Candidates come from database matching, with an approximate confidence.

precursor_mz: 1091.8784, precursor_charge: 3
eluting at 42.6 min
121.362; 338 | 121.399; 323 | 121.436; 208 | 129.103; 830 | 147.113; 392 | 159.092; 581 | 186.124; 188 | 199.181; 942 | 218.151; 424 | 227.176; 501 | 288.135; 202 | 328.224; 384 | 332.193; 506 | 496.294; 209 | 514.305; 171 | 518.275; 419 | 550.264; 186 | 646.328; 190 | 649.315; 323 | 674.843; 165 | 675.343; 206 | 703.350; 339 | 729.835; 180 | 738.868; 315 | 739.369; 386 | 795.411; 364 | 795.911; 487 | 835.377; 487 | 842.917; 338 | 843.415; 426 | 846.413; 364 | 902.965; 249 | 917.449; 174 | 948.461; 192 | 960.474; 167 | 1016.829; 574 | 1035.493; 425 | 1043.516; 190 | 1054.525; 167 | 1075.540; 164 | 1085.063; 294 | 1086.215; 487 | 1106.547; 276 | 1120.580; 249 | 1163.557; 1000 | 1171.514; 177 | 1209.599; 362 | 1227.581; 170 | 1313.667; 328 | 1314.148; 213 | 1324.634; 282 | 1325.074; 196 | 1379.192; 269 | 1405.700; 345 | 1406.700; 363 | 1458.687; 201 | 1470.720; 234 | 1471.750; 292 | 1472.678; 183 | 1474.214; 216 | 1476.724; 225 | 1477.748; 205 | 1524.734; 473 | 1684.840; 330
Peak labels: y1-H2O 129.10, y1 147.11, Imm-W 159.09, int. GK 186.12, a2 199.18, y2 218.15, b2 227.18, int. TW 288.14, b3 328.22, y3 332.19, b4-H2O 496.29, b4 514.31, y4 518.28, y12++ 646.33, y5 649.32, y13++ 674.84, y13++ isotope 675.34, y14++ 703.35, y15++ 738.87, y15++ isotope 739.37, y16++ 795.41, y16++ isotope 795.91, y7 835.38, b14++ 842.92, b14++ isotope 843.42, y8 948.46, y9 1035.49, b20-H2O++ 1075.54, precursor-NH3+++ 1086.22, y10 1106.55, y11 1163.56, y14 1405.70, y14 isotope 1406.70, b12 1470.72, y15 1476.72, b14 1684.84
Proposed peptide: LITWLDDLRNDDVDIAGGKGASLGEMWNAK
Match confidence: very strong
Other possibilities: -
Modified residues: none
Mass error: -0.1 ppm
Intensity explained: 66%
Protein: Phosphoenolpyruvate synthase (ppsA, Q6LY97)
Location: 3-32
Precursor neutral mass: 3272.613 Da
Probable second peptide in the scan: YIQFADSMYFAPAQPYDR/2 at m/z 1092.00, with y4 550.26, y7 846.41, y8 917.45, y10 1227.58

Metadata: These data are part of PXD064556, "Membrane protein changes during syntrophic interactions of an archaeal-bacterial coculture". Species in the dataset: Nitratidesulfovibrio vulgaris str. Hildenborough and Methanococcus maripaludis S2. Peptides were produced with trypsin as the protease. Data were collected with HCD fragmentation on Orbitrap Exploris 480.